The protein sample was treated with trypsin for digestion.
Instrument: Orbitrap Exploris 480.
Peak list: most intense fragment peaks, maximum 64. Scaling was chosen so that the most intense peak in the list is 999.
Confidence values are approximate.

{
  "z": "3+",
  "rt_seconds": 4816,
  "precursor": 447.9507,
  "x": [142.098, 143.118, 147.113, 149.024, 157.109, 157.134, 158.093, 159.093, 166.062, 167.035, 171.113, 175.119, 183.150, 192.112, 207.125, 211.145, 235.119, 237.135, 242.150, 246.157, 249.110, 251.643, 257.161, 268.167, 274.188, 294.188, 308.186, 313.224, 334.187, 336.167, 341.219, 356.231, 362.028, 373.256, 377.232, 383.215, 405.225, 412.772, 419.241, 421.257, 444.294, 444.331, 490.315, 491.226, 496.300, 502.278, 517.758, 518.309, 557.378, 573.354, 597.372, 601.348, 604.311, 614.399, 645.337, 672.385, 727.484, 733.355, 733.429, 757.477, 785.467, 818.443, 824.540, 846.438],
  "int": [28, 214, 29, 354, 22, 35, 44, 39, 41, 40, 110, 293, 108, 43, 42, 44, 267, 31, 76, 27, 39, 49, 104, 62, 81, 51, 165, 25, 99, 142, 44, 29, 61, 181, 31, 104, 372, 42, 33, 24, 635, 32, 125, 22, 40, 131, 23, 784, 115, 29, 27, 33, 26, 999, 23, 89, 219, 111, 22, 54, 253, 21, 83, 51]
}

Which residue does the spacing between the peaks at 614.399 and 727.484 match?
Difference 113.085, in line with leucine or isoleucine (L/I) (residue mass 113.084).

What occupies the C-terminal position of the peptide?
It is arginine (R).

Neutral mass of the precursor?
Multiplying (m/z − 1.00728) by 3 gives a neutral mass of 1340.830 Da.

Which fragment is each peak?
175.119 (y1+ +R) | 274.188 (y2+ +V) | 373.256 (y3+ +V) | 444.294 (y4+ +A) | 557.378 (y5+ +I) | 614.399 (y6+ +G) | 727.484 (y7+ +L) | 824.540 (y8+ +P) | 412.772 (y8++) | 235.119 (b2+ +PH) | 334.187 (b3+ +V) | 405.225 (b4+ +A) | 518.309 (b5+ +I) | 308.186 (b6++ +P) | 785.467 (b8+ +LG) | 157.109 (y1-H2O+) | 158.093 (y1-NH3+) | 257.161 (y2-NH3+) | 356.231 (y3-NH3+) | 597.372 (y6-NH3+) | 207.125 (a2+) | 377.232 (a4+) | 490.315 (a5+) | 757.477 (a8+) | 143.118 (internal-VA-CO) | 171.113 (internal-VA) | 183.150 (internal-IP-CO) | 211.145 (internal-IP) | 237.135 (internal-HV) | 242.150 (internal-GIA) | 268.167 (internal-PLG) | 341.219 (internal-GIAV) | 421.257 (internal-HVAI)

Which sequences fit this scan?
#1 PHVAIPLGIAVVR [0.99]

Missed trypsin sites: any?
It has none.